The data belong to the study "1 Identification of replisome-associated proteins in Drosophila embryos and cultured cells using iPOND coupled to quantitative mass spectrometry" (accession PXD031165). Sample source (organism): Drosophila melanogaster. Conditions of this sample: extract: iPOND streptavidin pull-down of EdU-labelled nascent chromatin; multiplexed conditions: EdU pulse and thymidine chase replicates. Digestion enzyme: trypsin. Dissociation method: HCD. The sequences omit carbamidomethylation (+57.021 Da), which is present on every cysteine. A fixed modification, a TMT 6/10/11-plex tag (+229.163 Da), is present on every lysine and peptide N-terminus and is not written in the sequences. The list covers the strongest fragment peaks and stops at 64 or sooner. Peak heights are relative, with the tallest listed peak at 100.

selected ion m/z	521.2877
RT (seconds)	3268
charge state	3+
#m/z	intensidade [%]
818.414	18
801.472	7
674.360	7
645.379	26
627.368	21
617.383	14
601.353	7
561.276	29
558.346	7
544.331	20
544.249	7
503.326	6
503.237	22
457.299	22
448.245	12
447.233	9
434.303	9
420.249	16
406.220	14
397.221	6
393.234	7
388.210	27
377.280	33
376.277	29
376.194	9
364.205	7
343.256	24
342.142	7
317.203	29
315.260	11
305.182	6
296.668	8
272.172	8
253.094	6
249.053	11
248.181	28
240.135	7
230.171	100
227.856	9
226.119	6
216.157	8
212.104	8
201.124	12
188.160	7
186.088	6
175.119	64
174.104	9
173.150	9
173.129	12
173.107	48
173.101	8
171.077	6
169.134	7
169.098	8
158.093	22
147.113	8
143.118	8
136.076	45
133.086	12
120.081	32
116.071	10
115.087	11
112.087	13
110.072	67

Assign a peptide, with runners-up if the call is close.
LNSTVGSINASNR (almost certain, 99%)

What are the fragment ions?
112.087: immonium R-NH3, 158.093: y1-NH3, 175.119: y1, 230.171: tag ion, 315.260: a1, 343.256: b1, 376.194: y3, 447.233: y4, 457.299: b2, 544.249: y5-NH3, 544.331: b3, 561.276: y5, 617.383: a4, 627.368: b4-H2O, 645.379: b4, 674.360: y6, 801.472: b6, 818.414: y8

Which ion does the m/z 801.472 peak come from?
m/z: 801.472 | Ion: b6 | Description: the first 6 residues (LNSTVG), charge 1+